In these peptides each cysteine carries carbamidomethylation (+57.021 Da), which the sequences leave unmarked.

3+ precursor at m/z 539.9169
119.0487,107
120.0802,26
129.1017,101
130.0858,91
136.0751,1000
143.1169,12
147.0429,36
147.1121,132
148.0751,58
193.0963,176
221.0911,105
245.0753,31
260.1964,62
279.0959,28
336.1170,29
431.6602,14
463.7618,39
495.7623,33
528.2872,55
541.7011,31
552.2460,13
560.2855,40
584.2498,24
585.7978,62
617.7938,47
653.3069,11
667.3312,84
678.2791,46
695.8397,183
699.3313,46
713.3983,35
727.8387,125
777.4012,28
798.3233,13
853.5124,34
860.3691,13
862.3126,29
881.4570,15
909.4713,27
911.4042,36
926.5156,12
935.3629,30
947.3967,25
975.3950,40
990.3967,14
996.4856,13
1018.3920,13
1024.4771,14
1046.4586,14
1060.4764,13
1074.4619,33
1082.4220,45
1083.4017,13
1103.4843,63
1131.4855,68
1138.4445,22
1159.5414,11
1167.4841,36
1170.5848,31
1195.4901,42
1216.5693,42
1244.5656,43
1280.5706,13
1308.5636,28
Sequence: YGYDEGRPCM(ox)LIK (secure, 99%)
Elemental formula: C70H108N18O22S2; Error: -2.4 ppm; Bond coverage: 8 of 12; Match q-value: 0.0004; Species: Mytilus edulis
Peak identities: 136.0751 -> immonium Y; 695.8397 -> y12-CH4SO++; 193.0963 -> a2; 147.1121 -> y1; 727.8387 -> y12++; 221.0911 -> b2; 129.1017 -> y1-H2O; 130.0858 -> y1-NH3; 667.3312 -> y11-CH4SO++; 585.7978 -> y10-CH4SO++; 260.1964 -> y2; 528.2872 -> y9-CH4SO++; 617.7938 -> y10++; 699.3313 -> y11++; 1216.5693 -> y10-H2O; 560.2855 -> y9++; 463.7618 -> y8-CH4SO++; 713.3983 -> y6-CH4SO; 495.7623 -> y8++; 245.0753 -> internal DE; 1170.5848 -> y10-CH4SO; 336.1170 -> internal GYD; 777.4012 -> y6; 279.0959 -> internal YD; 926.5156 -> y8-CH4SO

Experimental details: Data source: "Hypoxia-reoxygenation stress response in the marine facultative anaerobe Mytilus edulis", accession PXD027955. The sample was prepared from Mytilus edulis. Experimental condition: material: digestive gland mitochondria; extract: phosphoprotein enrichment; treatment: normoxic control. Digestion enzyme: trypsin. Instrument: Q Exactive.